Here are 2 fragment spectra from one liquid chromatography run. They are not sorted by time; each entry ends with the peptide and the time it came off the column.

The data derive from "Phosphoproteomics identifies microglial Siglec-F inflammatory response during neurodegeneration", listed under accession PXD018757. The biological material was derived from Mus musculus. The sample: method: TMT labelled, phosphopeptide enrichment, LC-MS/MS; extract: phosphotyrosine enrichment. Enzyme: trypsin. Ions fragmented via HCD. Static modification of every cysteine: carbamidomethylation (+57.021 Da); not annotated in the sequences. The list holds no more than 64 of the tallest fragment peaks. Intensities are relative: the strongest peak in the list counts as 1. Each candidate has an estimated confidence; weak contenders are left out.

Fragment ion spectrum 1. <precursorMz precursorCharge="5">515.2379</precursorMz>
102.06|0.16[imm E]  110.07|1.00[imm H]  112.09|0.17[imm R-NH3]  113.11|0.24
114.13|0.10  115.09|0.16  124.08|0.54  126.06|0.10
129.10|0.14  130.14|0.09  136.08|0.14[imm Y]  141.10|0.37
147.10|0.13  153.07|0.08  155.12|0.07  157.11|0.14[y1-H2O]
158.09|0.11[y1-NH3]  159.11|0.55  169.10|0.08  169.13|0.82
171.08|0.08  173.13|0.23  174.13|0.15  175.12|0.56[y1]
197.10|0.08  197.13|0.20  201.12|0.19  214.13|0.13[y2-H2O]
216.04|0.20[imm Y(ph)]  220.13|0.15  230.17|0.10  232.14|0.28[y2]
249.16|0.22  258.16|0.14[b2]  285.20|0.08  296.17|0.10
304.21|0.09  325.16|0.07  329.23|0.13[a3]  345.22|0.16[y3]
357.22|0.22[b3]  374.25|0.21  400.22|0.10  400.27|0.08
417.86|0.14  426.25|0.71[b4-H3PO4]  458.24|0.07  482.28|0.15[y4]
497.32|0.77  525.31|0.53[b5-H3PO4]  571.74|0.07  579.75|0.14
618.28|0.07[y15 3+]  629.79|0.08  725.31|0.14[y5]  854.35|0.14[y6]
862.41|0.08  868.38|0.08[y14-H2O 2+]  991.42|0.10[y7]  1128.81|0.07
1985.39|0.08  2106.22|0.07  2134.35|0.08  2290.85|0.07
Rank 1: RTVS(+79.97)VPVEGRPHGEHEY(+79.97)HLGR (confidence 0.99)
Retention time: 63.7 min

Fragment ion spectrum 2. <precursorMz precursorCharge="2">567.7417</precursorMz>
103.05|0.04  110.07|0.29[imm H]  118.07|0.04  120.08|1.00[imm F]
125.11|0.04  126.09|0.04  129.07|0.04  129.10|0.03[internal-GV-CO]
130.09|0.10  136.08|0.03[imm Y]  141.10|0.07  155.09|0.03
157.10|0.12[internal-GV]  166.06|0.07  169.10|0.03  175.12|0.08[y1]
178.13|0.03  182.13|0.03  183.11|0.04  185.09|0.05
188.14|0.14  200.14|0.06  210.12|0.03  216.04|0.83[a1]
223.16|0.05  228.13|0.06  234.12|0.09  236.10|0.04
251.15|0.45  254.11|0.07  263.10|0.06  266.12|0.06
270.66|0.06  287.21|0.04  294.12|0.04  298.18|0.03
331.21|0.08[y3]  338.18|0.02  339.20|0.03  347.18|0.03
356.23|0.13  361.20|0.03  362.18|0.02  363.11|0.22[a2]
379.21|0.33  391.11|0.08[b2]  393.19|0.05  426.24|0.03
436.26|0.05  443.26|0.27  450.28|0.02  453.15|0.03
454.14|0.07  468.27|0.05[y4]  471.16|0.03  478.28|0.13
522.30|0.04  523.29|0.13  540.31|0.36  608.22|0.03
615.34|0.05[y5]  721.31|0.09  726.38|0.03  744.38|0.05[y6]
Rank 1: Y(+79.97)FEFHGVR (confidence 0.98)
Retention time: 108.4 min